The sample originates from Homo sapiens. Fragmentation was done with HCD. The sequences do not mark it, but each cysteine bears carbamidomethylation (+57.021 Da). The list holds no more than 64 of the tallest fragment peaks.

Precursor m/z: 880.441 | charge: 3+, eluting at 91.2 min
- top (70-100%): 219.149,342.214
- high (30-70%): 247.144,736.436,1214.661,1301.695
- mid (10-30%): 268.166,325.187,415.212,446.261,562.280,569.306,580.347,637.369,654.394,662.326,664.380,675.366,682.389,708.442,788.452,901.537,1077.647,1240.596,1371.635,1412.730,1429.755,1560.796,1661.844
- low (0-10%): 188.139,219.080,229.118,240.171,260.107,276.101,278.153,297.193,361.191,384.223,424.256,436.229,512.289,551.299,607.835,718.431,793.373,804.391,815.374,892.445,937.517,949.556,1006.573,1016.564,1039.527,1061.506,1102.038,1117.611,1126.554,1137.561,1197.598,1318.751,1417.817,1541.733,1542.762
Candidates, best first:
  FVLDTSESVTMQSPTDILLFHMK [0.99]
Mods: none
Monoisotopic mass: 2638.3023 Da
Cleavages seen: 14 of 22
Protein match: Collagen alpha-2(VI) chain (COL6A2, P12110)
Order not shown by the fragments: F1-V2, L3-V9, M22-K23
Annotated peaks: y2 278.153 | y3 415.212 | y4 562.280 | y5 675.366 | y6 788.452 | y7 901.537 | y8 1016.564 | y9 1117.611 | y10 1214.661 | y10^2 607.835 | y11 1301.695 | y12 1429.755 | y13 1560.796 | y14 1661.844 | b2 247.144 | y12-NH3 1412.730 | a2 219.149 | int. LD 229.118 | int. MQ 260.107